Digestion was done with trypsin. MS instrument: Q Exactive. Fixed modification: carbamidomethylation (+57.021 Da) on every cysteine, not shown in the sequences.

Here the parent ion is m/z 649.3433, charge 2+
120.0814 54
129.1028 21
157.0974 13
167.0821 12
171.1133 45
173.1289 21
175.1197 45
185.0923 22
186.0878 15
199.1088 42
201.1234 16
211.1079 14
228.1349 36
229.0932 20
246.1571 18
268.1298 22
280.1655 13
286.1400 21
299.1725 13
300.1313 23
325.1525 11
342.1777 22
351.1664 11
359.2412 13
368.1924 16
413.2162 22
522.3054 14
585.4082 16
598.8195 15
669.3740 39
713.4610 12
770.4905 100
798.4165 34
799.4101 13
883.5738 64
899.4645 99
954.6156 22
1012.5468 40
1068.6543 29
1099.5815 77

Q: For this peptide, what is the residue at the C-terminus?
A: R (arginine).

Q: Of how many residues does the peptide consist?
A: Number of residues: 11.

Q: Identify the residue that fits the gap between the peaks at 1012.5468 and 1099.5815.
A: The difference is 87.0347, which corresponds to serine (S), residue mass 87.0320.

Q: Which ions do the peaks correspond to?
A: immonium F 120.0814; int. PS-CO 157.0974; int. PS-H2O 167.0821; a2 171.1133; int. SL-CO 173.1289; y1 175.1197; int. PS 185.0923; b2 199.1088; int. SL 201.1234; y2 246.1571; b3-H2O 268.1298; b3 286.1400; y4 522.3054; y10++ 598.8195; y5 669.3740; y6 798.4165; y7 899.4645; y8 1012.5468; y9 1099.5815

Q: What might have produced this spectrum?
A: TPSLTEFLYAR (confidence 0.98)

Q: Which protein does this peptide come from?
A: HpcH/HpaI aldolase/citrate lyase domain-containing protein (FUG_LOCUS431816, A0A2H3FEA4, Gibberella zeae), residues 178 to 188.